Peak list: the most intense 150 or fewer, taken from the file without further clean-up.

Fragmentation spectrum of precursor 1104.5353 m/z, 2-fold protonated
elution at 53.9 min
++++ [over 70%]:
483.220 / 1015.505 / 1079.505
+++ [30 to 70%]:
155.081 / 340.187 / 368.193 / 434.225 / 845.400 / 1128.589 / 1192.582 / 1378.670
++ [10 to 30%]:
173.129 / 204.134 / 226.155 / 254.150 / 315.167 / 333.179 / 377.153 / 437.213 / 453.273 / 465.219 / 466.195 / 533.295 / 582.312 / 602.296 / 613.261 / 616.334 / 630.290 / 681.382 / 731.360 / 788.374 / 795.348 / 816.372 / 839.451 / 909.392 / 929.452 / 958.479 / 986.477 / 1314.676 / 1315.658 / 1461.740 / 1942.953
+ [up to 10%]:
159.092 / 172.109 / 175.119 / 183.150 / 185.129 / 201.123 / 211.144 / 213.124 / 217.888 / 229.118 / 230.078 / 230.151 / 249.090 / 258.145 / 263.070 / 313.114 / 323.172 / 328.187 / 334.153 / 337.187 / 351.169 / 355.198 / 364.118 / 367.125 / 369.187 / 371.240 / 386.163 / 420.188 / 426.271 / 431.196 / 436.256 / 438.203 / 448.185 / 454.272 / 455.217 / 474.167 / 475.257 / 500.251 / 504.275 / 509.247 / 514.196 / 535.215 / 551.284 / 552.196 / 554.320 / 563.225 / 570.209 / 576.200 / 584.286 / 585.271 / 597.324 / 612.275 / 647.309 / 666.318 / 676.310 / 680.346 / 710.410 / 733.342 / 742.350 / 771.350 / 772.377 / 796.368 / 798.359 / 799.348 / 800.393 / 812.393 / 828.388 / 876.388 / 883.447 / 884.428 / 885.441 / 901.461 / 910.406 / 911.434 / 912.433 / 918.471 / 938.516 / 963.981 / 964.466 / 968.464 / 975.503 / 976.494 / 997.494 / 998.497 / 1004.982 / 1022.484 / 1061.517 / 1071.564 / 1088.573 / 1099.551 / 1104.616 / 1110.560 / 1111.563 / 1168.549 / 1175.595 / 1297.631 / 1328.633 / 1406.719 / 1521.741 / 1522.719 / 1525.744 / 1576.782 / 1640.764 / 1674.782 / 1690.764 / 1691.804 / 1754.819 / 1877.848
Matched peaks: 159.092 [immonium W]; 173.129 [a2]; 201.123 [b2]; 204.134 [y2]; 254.150 [int PGV]; 315.167 [y3-H2O]; 333.179 [y3]; 337.187 [b4-H2O]; 355.198 [b4]; 368.193 [int PGVN]; 434.225 [y4]; 436.256 [b5-H2O]; 483.220 [int PGVND]; 533.295 [y5]; 551.284 [b6-NH3]; 563.225 [int NDFW]; 616.334 [y6-CH4SO]; 630.290 [int PGVNDF]; 731.360 [y7-CH4SO]; 812.393 [b8-H2O]; 845.400 [y8-CH4SO]; 909.392 [y8]; 958.479 [y9-CH4SO]; 1015.505 [y10-CH4SO]; 1022.484 [y9]; 1079.505 [y10]; 1128.589 [y11-CH4SO]; 1192.582 [y11]; 1314.676 [y12-CH4SO]; 1378.670 [y12]; 1461.740 [y13-CH4SO]; 1525.744 [y13]; 1640.764 [y14]; 1754.819 [y15]
Leading candidate: SLPGVNDFWLGINDM(+15.99)VTEGK, confident
PTMs: oxidation on M15; Calculated mass: 2207.0569 Da; Share of listed intensity explained: 50%; Protein match: C-type lectin domain family 3 member A (Clec3a, Q9EPW4); Stretches of unproven order: S1-L2, P3-G4, N13-M15, G19-K20

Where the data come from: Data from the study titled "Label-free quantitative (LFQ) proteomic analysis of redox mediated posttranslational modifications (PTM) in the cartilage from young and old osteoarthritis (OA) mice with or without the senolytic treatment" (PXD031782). The sample derives from Mus musculus. Sample details: strain: C57BL/6; material: knee joint cartilage; health: osteoarthritis (anterior cruciate ligament transection). The proteins had been digested by trypsin. Spectra from Q Exactive HF.